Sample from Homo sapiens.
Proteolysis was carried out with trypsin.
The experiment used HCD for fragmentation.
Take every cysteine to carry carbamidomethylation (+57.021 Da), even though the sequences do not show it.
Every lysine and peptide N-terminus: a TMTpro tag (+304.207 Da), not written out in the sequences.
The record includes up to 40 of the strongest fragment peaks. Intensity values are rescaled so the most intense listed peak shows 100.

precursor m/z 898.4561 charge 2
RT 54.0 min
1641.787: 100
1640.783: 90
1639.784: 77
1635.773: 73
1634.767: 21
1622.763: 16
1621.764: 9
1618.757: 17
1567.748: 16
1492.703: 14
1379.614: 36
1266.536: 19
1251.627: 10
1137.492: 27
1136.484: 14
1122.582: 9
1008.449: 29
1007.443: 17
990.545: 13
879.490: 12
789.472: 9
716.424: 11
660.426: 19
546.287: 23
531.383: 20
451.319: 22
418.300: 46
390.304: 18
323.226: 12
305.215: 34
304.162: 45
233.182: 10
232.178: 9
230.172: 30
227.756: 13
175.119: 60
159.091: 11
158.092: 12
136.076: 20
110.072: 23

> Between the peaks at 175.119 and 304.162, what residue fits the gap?
A gap of 129.043 fits glutamate (E), residue mass 129.043.

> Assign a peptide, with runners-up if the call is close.
1. LLEESNMELEER	99%

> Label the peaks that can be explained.
158.092 -> y1-NH3 | 175.119 -> y1 | 304.162 -> y2 | 305.215 -> tag ion | 390.304 -> a1 | 418.300 -> b1 | 531.383 -> b2 | 546.287 -> y4 | 660.426 -> b3 | 789.472 -> b4 | 990.545 -> b6 | 1007.443 -> y8 | 1136.484 -> y9 | 1621.764 -> b11 | 1622.763 -> b11 M+1

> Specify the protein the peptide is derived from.
Kinesin-like protein KIF3A (KIF3A, Q9Y496), residues 496 to 507.

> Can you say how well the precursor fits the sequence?
With a calculated m/z of 898.4570, the error comes to -1.0 ppm.

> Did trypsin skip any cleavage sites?
No.

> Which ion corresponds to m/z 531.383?
The signal at m/z 531.383 is annotated b2: the first 2 residues (LL), charge 1+.